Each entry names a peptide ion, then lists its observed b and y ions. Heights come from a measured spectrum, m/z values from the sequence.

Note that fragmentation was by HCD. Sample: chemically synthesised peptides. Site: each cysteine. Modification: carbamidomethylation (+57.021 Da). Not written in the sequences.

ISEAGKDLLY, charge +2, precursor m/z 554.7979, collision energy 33
182.081 871 y1+
201.123 409 b2+
293.663 37 b6++
295.165 175 y2+
330.166 106 b3+
401.203 40 b4+
586.320 124 b6+
651.371 63 y5+
701.346 514 b7+
708.393 191 y6+
779.430 298 y7+
814.430 999 b8+
908.472 245 y8+
927.515 215 b9+
995.504 502 y9+

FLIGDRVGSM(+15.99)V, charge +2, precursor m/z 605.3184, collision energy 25
118.086 10 y1+
261.160 999 b2+
265.122 62 y2+
352.154 30 y3+
374.244 93 b3+
409.175 46 y4+
431.265 19 b4+
473.261 18 b9++
475.242 388 y9++
508.244 29 y5+
531.784 61 y10++
546.292 9 b5+
546.779 70 b10++
664.345 36 y6+
702.393 38 b6+
779.372 72 y7+
801.462 69 b7+
836.393 709 y8+
858.483 35 b8+
945.515 36 b9+
949.477 932 y9+
1062.561 37 y10+
1092.551 15 b10+

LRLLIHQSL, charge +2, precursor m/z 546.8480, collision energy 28
110.071 63 H immonium
132.102 61 y1+
219.134 42 y2+
270.192 31 b2+
347.193 131 y3+
373.755 261 b6++
383.277 16 b3+
437.785 999 b7++
481.301 581 b8++
484.251 197 y4+
490.306 173 y8++
496.361 85 b4+
597.336 31 y5+
609.445 349 b5+
710.420 7 y6+
746.504 551 b6+
823.504 23 y7+
874.562 29 b7+
979.605 5 y8+